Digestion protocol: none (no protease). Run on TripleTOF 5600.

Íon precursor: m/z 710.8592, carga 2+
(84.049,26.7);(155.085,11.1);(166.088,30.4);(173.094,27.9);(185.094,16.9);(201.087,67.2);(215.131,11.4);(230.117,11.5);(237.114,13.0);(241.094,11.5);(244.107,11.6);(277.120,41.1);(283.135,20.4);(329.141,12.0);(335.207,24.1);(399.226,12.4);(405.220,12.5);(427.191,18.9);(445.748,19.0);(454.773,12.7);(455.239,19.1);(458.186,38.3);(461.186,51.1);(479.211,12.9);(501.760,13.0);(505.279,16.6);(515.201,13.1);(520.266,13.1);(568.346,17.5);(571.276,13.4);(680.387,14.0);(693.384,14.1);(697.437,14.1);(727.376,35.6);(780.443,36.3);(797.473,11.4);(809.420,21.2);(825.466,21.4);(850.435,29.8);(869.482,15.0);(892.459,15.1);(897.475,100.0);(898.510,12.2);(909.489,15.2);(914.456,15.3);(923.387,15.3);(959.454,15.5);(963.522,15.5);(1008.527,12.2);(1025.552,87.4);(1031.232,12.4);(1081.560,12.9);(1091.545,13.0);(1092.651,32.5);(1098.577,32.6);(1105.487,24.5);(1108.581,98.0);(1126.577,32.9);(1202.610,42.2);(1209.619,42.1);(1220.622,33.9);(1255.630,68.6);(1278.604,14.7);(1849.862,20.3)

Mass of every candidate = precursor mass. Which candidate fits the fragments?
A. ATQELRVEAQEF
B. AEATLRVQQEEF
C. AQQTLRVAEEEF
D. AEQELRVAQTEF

It's D: AEQELRVAQTEF. Matched b and y ion counts: 4 for A, 6 for B, 4 for C and 13 for D.

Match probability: 0.99
Ions assigned: b8 = 897.48, b10-H2O = 1108.58, b9 = 1025.55, b11 = 1255.63, b2 = 201.09, y10-H2O = 1202.61, y2-H2O = 277.12, b4 = 458.19, b6 = 727.38, y10 = 1220.62, b10 = 1126.58, y1 = 166.09, y7 = 850.44, a2 = 173.09, b7-NH3 = 809.42, y8 = 963.52, a8 = 869.48, b5 = 571.28, b9-NH3 = 1008.53, b3 = 329.14